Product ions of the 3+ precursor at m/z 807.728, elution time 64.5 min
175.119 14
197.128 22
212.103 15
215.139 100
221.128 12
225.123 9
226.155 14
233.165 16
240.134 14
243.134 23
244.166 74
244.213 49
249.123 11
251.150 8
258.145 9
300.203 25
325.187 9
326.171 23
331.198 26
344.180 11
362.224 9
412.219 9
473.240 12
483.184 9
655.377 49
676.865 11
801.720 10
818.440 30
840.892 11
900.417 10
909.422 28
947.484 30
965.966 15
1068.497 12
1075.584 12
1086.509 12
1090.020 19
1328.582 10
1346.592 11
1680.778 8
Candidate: EITFLHTEDMEKEYPNLSPK
Reliability: very strong, 99%
Alternative assignments: none in contention
Modifications: none
Formula: C108H165N25O36S
Backbone bonds with an ion: 12 of 19
Protein match: Aspartate--ammonia ligase, putative (EHI_148470, C4LT17)
Organism: Entamoeba histolytica
Assignments: 215.139 a2; 244.166 y2; 655.377 y6; 947.484 y8; 818.440 y7; 909.422 y15^2; 331.198 y3; 326.171 b3-18; 243.134 b2; 1090.020 y18^2; 212.103 PN internal; 965.966 y16^2; 240.134 EK-18 internal; 226.155 y2-18; 1068.497 b9-18; 473.240 b4-18; 1075.584 y9; 1086.509 b9; 221.128 TF-28 internal; 249.123 TF internal; 344.180 b3; 840.892 y14^2; 1346.592 b11; 900.417 y15-18^2; 801.720 p-18^3; 1328.582 b11-18; 412.219 PNLS internal; 258.145 EK internal; 483.184 HTED internal; 225.123 b2-18; 325.187 PNL internal; 1680.778 y14; 251.150 LH internal

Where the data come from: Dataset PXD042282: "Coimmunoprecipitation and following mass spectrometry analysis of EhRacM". The sample comes from Entamoeba histolytica HM-1:IMSS. Proteins were digested with trypsin. Spectrometer: Orbitrap Fusion Lumos.